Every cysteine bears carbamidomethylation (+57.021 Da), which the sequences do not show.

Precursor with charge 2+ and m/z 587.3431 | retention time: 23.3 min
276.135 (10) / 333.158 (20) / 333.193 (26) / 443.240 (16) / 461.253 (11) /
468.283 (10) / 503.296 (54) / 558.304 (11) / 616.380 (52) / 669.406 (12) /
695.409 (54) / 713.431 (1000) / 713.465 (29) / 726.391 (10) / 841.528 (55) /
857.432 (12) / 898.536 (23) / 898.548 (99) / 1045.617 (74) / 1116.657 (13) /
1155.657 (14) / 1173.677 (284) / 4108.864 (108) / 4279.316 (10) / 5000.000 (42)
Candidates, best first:
* GAFGKPLGTVAR (99%)
Modified residues: none; Calculated mass: 1172.6666 Da; Precursor error: +4.3 ppm; Explained intensity: 85%; Observed mass: 1172.672 Da; Residues whose order the peaks leave open: G8-R12
Fragment ions: 503.296: y5; 616.380: y6; 713.431: y7; 841.528: y8; 898.548: y9; 1045.617: y10; 1116.657: y11; 276.135: b3; 333.158: b4; 461.253: b5; 558.304: b6; 443.240: b5-18; 1173.677: prec; 333.193: internal FGK; 468.283: internal PLGTV

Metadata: The sample under study is from Adineta vaga. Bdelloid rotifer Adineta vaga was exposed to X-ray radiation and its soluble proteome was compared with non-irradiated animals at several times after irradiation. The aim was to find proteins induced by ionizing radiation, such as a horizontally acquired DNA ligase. Sample conditions: material: whole animal soluble protein extract. Proteins were proteolysed with trypsin. Instrument used: timsTOF Pro.